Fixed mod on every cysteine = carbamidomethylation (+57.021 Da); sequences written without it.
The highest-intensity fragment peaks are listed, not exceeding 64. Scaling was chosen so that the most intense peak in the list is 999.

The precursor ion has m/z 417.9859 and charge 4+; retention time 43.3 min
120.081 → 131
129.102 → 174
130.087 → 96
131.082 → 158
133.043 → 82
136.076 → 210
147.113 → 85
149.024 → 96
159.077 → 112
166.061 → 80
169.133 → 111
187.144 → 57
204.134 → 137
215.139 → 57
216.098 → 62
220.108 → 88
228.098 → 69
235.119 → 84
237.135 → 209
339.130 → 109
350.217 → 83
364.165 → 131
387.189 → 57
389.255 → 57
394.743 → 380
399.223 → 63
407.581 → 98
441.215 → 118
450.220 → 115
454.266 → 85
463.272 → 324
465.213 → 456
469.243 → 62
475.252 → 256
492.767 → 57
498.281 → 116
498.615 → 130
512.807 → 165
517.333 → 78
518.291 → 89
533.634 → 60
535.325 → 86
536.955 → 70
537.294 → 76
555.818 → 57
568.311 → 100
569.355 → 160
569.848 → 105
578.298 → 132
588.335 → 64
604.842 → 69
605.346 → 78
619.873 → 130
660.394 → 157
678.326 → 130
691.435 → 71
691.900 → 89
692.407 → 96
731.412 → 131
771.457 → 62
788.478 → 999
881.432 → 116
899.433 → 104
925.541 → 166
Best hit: ASQGSTLVHPFRALGK, 99%
Precursor mass error: +2.2 ppm | Taxon: Homo sapiens | Order not shown by the fragments: A1-S2, G4-S5, T6-L7, P10-L14
What each peak is:
y1: 147.113
y2: 204.134
y7: 788.478
y7++: 394.743
y8: 925.541
y8++: 463.272
y9++: 512.807
y11++: 619.873
y13++: 691.900
b2: 159.077
y1-H2O: 129.102
y1-NH3: 130.087
y7-NH3: 771.457
a2: 131.082
int TL-CO: 187.144
int TL: 215.139
int SQ: 216.098
int HP: 235.119
int VH: 237.135
int LVH: 350.217
Imm-F: 120.081
y13++ M+1: 692.407

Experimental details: The biological material was derived from Homo sapiens. Conditions of this sample: strain: U2OS; treatment: hydroxyurea; time: 2 h; extract: His10-SUMO-2 conjugate purification (denaturing). Peptides were generated by digestion with trypsin. For these spectra the fragmentation method was HCD.